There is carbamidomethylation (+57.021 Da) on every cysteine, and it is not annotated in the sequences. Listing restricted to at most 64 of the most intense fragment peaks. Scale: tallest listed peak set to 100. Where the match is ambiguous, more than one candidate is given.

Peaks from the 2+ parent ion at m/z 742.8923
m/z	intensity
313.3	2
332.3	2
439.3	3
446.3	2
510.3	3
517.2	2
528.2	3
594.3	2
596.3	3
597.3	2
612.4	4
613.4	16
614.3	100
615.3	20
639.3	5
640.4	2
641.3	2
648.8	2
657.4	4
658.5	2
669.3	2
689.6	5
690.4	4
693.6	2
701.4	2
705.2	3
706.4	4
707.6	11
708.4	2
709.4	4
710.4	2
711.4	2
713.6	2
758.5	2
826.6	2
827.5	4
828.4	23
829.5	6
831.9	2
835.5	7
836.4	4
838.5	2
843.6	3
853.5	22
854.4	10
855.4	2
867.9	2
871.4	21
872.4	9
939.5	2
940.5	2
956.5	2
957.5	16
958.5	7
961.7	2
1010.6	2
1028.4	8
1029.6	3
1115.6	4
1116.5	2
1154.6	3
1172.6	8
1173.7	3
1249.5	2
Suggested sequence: GLAAGSAETLPANFR(+10.01)
Reliability: secure, 99%
Mods: a heavy SILAC label on R15; Calculated mass: 1483.7659 Da; Precursor error: +2.8 ppm; Share of listed intensity explained: 76%; Backbone bonds with an ion: 7 of 14; Protein's organism: Homo sapiens; Precursor neutral mass: 1483.770 Da
What each peak is: 517.2: y4, 614.3: y5, 828.4: y7, 957.5: y8, 1028.4: y9, 1115.6: y10, 1172.6: y11, 528.2: b7, 657.4: b8, 871.4: b10, 596.3: y5-H2O, 709.4: y6-H2O, 1154.6: y11-H2O, 613.4: y12-H2O++, 439.3: b6-H2O, 510.3: b7-H2O, 639.3: b8-H2O, 853.5: b10-H2O, 615.3: y5 13C, 640.4: b8-H2O 13C, 658.5: b8 13C, 829.5: y7 13C, 854.4: b10-H2O 13C, 872.4: b10 13C, 958.5: y8 13C, 1029.6: y9 13C, 1116.5: y10 13C, 1173.7: y11 13C

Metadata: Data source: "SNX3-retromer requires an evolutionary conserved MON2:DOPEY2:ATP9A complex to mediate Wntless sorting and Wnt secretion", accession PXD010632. Material from Homo sapiens was analysed. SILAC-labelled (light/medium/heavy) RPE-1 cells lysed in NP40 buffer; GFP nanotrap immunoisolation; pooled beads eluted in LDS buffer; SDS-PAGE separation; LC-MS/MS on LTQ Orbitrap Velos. Sample details: strain: RPE-1; material: cell lysate; extract: GFP nanotrap immunoprecipitation; silac channels: GFP (light), GFP-SNX3 (medium), GFP-SNX12 (heavy). Digest: trypsin. Spectra from LTQ Orbitrap Velos, fragmentation method CID. Low-resolution MS/MS; allow 0.5 m/z on fragment masses.